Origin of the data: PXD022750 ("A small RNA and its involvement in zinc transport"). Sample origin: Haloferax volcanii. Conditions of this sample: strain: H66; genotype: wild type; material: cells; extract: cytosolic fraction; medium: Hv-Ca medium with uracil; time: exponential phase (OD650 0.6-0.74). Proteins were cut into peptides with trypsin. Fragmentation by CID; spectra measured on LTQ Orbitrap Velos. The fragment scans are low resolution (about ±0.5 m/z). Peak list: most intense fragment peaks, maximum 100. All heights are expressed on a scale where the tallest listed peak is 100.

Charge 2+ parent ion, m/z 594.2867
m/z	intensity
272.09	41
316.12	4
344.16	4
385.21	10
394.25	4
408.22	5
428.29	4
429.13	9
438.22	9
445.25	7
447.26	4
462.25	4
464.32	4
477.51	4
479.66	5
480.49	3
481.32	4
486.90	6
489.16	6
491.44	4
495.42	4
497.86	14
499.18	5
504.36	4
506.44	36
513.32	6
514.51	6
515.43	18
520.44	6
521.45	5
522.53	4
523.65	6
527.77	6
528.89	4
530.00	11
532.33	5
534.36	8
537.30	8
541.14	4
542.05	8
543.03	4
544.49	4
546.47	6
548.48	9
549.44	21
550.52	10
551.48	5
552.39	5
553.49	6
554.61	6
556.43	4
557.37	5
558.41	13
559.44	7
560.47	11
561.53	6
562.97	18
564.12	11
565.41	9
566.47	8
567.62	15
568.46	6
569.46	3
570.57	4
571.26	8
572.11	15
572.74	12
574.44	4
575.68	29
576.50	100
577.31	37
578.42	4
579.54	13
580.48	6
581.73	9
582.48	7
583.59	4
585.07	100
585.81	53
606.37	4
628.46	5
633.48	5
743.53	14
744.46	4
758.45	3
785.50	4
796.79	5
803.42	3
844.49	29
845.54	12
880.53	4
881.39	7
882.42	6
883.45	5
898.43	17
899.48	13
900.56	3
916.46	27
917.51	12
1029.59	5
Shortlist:
* SAGQTDNEIPR - 99%
Mods: none
Molecular formula: C47H78N16O20
Precursor mass error: +0.9 ppm
Precursor neutral mass: 1186.559 Da
Order not shown by the fragments: S1-A2, G3-Q4, P10-R11
Peak identities: 272.09 -> y2+, 385.21 -> y3+, 514.51 -> y4+, 628.46 -> y5+, 743.53 -> y6+, 844.49 -> y7+, 1029.59 -> y9+, 515.43 -> y9++, 344.16 -> b4+, 445.25 -> b5+, 560.47 -> b6+, 803.42 -> b8+, 916.46 -> b9+, 506.44 -> y9-H2O++, 428.29 -> b5-NH3+, 898.43 -> b9-H2O+, 585.07 -> parent-H2O++, 744.46 -> y6+ isotope, 845.54 -> y7+ isotope, 917.51 -> b9+ isotope